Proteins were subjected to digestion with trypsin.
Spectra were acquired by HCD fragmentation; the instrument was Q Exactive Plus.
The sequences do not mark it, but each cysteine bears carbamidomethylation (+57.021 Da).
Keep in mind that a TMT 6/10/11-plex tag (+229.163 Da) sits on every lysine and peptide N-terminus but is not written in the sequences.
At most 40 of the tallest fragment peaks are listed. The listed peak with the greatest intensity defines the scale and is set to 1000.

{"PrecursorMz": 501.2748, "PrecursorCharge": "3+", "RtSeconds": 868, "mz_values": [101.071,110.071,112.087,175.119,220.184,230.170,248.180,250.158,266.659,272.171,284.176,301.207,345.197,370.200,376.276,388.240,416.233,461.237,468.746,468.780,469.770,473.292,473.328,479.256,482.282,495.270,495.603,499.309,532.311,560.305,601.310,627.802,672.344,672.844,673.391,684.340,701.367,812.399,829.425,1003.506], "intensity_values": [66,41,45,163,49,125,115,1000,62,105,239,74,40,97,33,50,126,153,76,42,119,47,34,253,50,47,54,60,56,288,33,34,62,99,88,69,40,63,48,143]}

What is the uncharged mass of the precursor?
The neutral mass is 1500.803 Da, from (m/z − 1.00728) × 3.

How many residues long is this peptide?
The peptide is 11 residues long.

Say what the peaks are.
101.071 imm(Q)
112.087 imm(R-NH3)
175.119 y1
230.170 cleaved tag
250.158 y4++
272.171 y2
301.207 b1
461.237 b2
482.282 y4-NH3
495.270 prec-H2O+++
495.603 prec-NH3+++
499.309 y4
532.311 a3
560.305 b3
601.310 y10++
673.391 b4
684.340 y6-NH3
701.367 y6
812.399 y7-NH3
829.425 y7
1003.506 b7

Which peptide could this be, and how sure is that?
ACVIQSDARPR
P(correct): 99%